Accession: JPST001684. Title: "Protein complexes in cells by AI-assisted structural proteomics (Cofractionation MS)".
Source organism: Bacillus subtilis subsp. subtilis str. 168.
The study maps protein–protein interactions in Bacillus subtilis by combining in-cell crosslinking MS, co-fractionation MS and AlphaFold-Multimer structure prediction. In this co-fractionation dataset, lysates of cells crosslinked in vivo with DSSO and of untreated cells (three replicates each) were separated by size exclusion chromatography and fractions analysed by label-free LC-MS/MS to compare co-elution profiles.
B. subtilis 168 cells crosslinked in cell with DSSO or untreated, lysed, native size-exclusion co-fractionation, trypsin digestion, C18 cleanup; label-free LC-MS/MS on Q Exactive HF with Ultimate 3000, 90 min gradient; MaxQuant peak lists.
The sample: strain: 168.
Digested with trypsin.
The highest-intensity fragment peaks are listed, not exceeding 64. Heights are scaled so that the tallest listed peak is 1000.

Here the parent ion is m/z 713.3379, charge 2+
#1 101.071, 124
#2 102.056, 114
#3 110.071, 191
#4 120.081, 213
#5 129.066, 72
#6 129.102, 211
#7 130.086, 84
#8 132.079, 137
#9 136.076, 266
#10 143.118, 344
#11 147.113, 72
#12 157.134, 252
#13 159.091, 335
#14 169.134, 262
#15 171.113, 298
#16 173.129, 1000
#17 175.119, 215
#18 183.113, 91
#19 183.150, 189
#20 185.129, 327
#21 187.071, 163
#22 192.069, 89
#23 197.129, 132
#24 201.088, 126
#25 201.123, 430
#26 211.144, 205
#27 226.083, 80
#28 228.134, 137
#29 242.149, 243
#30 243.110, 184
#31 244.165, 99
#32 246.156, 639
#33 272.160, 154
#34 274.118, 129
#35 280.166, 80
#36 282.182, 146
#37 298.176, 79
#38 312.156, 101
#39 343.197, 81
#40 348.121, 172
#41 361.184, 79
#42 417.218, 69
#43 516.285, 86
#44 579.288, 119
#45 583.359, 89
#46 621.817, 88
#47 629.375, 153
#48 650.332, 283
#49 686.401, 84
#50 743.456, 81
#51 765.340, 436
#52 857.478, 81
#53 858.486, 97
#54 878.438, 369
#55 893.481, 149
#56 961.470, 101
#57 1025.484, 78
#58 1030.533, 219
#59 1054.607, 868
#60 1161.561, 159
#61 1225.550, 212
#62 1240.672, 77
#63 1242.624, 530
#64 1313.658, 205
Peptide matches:
  TVAEM(+15.99)IDAFADAR: confident, 99%
Chemical formula: C60H96N16O22S
Calculated monoisotopic mass: 1424.6606 Da
Error: +0.5 ppm
Matched intensity: 34%
Cleavages seen: 8 of 12
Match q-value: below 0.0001
Organism: Bacillus subtilis
Precursor neutral mass: 1424.661 Da
Peak labels: 175.119 is y1 | 246.156 is y2 | 361.184 is y3 | 579.288 is y5 | 650.332 is y6 | 878.438 is y8 | 1225.550 is y11 | 201.123 is b2 | 272.160 is b3 | 961.470 is y9-CH4SO | 1161.561 is y11-CH4SO | 183.113 is b2-H2O | 173.129 is a2 | 244.165 is a3 | 348.121 is int AEM(+15.99) | 102.056 is E immonium | 120.081 is F immonium